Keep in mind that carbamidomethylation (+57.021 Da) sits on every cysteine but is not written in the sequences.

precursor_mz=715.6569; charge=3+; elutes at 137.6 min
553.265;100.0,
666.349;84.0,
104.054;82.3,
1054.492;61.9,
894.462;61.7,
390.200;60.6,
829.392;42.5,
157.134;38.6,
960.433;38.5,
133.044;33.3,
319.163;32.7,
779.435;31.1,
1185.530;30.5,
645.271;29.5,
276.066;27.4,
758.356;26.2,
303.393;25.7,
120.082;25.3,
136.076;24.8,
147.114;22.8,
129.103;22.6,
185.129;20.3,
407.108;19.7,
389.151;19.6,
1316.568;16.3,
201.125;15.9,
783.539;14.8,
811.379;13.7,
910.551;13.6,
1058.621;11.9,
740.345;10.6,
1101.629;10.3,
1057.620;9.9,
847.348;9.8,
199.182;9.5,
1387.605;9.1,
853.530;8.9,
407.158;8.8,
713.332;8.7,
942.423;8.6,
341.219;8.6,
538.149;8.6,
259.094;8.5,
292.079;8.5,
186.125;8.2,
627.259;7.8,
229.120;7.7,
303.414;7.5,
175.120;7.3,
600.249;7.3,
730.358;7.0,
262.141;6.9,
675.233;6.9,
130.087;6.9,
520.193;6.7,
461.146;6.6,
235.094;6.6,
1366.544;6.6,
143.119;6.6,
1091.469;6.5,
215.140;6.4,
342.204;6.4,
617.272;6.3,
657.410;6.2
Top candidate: ALGGGCELAMMCDIIYAGDK (confidence 99%)
PTMs: only the fixed ones | Elemental formula: C89H145N23O30S4 | Bond coverage: 14 of 19 | Measured neutral mass: 2143.949 Da | Residues the ladder does not order: A1-L2, G3-E7
Labelled peaks:
104.054: immonium M
129.103: y1-H2O
130.087: y1-NH3
133.044: immonium C(cam)
136.076: immonium Y
147.114: y1
157.134: a2
185.129: b2
201.125: int DI-CO
229.120: int DI
262.141: y2
276.066: int CD
292.079: int MC
319.163: y3
342.204: int DII
389.151: int CDI
390.200: y4
407.108: int MCD
407.158: int YAGD
520.193: int MCDI
538.149: int MMCD
553.265: y5
617.272: a7
627.259: b7-H2O
645.271: b7
666.349: y6
730.358: a8
740.345: b8-H2O
758.356: b8
779.435: y7
811.379: b9-H2O
829.392: b9
894.462: y8
942.423: b10-H2O
960.433: b10
1054.492: y9
1091.469: b11
1185.530: y10
1316.568: y11
1366.544: b13
1387.605: y12

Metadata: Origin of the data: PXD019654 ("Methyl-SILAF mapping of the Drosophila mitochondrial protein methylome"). organism=Drosophila melanogaster. Digest: trypsin. Method used for fragmentation: HCD.